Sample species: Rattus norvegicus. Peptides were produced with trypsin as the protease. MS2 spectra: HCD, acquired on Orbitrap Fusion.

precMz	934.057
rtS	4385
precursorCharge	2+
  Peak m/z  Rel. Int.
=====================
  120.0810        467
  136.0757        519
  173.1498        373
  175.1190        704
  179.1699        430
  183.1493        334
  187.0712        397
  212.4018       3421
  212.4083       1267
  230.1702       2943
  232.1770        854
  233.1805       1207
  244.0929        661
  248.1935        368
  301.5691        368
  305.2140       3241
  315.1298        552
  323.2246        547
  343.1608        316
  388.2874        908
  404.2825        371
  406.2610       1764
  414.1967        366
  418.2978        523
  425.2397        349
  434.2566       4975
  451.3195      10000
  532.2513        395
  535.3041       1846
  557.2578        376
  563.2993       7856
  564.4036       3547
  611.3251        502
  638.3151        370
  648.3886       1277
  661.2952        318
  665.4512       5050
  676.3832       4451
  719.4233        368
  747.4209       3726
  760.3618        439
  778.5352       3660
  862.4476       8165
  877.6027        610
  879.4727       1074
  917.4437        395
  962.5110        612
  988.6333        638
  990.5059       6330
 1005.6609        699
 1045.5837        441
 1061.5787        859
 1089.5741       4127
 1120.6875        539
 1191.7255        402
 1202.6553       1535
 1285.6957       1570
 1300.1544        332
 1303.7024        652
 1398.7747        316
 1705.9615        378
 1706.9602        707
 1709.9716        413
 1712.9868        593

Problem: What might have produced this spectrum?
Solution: [TMTpro]-EELADQVLTLK[TMTpro] (99%)

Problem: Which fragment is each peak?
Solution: y1 451.3195, b5 862.4476, b2 563.2993, b6 990.5059, y3 665.4512, b1 434.2566, b3 676.3832, b7 1089.5741, b4 747.4209, y4 778.5352, y2 564.4036, intact tag 305.2140, a2 535.3041, a1 406.2610, b9-18 1285.6957, b8 1202.6553, a3 648.3886, a7 1061.5787, y6 1005.6609, internal DQ 244.0929, b9 1303.7024, y6-17 988.6333, a6 962.5110, y5 877.6027, internal ADQ 315.1298, y7 1120.6875, y8 1191.7255, internal AD 187.0712, a4 719.4233, internal ADQV 414.1967, internal DQV 343.1608, b10-18 1398.7747

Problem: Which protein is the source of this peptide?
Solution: E3 ubiquitin protein ligase (Rnf20, D3ZYQ9), residues 780 to 790 (shared; other genes: 1).

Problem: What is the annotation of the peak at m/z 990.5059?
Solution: The peak at m/z 990.5059 is b6: the first 6 residues (EELADQ), charge 1+.

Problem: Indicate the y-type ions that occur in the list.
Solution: y1, y2, y3, y4, y5, y6, y7 and y8.